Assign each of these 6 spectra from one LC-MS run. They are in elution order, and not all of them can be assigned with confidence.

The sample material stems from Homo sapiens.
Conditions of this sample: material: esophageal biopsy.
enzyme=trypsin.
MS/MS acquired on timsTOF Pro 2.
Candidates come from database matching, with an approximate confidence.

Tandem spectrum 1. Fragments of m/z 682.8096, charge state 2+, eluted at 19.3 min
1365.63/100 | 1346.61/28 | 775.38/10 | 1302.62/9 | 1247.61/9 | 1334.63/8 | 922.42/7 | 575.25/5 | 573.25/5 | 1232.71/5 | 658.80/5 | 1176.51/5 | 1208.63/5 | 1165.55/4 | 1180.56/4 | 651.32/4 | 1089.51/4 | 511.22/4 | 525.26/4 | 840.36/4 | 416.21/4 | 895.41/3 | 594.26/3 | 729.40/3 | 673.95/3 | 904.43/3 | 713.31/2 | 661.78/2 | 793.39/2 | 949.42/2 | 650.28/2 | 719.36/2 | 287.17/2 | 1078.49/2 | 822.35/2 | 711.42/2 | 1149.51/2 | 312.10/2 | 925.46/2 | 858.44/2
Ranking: {"SKAEAESLYQSK with an aluminium ion in place of three protons (+23.958 Da) (unlocalised)": 0.40}
Fragment ions: 287.17 b3+, 416.21 b4+, 525.26 y4+, 575.25 y10++, 822.35 b8-H2O+, 840.36 b8+, 949.42 y8+, 1149.51 y10+

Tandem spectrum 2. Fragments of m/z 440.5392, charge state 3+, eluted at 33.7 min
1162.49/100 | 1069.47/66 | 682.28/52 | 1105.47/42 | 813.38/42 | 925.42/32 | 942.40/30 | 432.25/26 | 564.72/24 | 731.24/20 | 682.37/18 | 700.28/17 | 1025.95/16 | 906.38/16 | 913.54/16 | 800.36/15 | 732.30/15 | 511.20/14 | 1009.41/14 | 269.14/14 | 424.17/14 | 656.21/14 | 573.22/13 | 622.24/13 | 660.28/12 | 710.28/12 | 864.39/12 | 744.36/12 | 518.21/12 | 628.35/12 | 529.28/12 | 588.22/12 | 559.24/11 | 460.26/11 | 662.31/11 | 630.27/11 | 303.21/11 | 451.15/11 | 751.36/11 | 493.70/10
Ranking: {"LTYEIEDEKR, carrying an aluminium ion in place of three protons (+23.958 Da) at an undetermined site": 0.90}
Fragment ions: 303.21 y2+, 682.28 y5-H2O+, 700.28 y5+, 813.38 y6+, 864.39 b7+, 942.40 y7+, 1105.47 y8+

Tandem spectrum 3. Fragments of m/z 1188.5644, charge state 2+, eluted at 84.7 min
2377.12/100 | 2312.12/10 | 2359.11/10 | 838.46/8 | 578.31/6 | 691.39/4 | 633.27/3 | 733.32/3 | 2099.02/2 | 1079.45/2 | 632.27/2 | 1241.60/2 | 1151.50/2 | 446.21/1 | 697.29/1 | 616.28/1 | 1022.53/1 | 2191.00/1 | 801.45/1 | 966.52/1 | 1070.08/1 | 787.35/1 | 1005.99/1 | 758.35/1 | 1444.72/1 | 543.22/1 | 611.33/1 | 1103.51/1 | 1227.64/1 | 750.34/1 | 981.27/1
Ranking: {"VAM(+15.99)QDATAQMAM(+31.99)LQFISSGLSK": 0.20, "VAM(+15.99)QDATAQM(+31.99)AMLQFISSGLSK": 0.15}
Too few site-determining ions to place the modification firmly.
Fragment ions for the first candidate: 543.22 b5-H2O+, 578.31 y6+, 632.27 b6+, 691.39 y7+, 733.32 b7+, 838.46 y8+, 966.52 y9+, 1103.51 y20++, 1444.72 y13+

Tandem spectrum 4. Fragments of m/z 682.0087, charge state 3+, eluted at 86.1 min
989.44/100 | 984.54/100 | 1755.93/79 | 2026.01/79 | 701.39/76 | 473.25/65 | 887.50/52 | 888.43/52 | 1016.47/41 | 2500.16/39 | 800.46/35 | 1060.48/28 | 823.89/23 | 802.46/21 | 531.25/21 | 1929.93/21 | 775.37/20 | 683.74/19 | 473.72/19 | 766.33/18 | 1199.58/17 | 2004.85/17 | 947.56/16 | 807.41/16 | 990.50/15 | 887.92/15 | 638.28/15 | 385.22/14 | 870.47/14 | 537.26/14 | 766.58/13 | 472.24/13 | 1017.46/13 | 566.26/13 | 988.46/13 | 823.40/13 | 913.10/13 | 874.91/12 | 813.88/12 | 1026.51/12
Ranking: {"ILATPPQEDAPSVDIANIR with an aluminium ion in place of three protons (+23.958 Da) (unlocalised)": 0.40}
Fragment ions: 385.22 y3-NH3+, 701.39 y6+, 800.46 y7+, 823.40 y15++, 870.47 y8-NH3+, 887.50 y8+, 984.54 y9+, 989.44 b9+, 1060.48 b10+

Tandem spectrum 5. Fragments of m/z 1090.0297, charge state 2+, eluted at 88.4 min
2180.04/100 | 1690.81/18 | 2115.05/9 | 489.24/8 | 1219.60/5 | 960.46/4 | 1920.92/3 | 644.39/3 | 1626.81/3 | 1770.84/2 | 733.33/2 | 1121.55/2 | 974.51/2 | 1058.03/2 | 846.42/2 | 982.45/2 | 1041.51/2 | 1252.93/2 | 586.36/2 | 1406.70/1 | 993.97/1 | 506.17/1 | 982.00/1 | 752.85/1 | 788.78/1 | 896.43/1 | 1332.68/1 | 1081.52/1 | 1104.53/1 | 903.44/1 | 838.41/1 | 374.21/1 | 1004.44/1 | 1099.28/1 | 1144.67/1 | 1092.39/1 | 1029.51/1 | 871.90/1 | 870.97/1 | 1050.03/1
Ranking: {"MLLDPM(+31.99)GGIVM(+15.99)TNDGNAILR": 0.25, "M(+31.99)LLDPMGGIVM(+15.99)TNDGNAILR": 0.15}
Too few site-determining ions to place the modification firmly.
Fragment ions for the first candidate: 586.36 y5+, 733.33 b6+, 960.46 b9+, 1041.51 b10-H2O+, 1058.03 prec-CH4SO++, 1081.52 prec-NH3++, 1219.60 y11+, 1332.68 y12+

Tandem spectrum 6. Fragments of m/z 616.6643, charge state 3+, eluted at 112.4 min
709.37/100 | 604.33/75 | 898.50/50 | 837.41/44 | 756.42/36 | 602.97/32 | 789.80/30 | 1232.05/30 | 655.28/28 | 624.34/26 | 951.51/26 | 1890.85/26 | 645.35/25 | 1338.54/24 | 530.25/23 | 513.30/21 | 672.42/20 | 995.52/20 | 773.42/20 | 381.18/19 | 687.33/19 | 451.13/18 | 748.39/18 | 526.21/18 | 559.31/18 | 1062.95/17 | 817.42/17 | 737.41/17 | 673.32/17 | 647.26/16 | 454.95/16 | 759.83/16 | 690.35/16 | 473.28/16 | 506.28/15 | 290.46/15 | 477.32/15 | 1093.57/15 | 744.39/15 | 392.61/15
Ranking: {"TLQGLEIE(+14.02)LQSQLSM(+15.99)K": 0.20, "TIQGLEIE(+14.02)LQSQLSM(+15.99)K": 0.20}
These differ only by I and L, which have the same mass.
Fragment ions for the first candidate: 381.18 y3+, 513.30 b5+, 624.34 b6-H2O+, 645.35 y6-CH4SO+, 737.41 b7-H2O+, 744.39 y13-H2O++, 817.42 y14++, 837.41 y7+, 898.50 b8+, 1093.57 y9+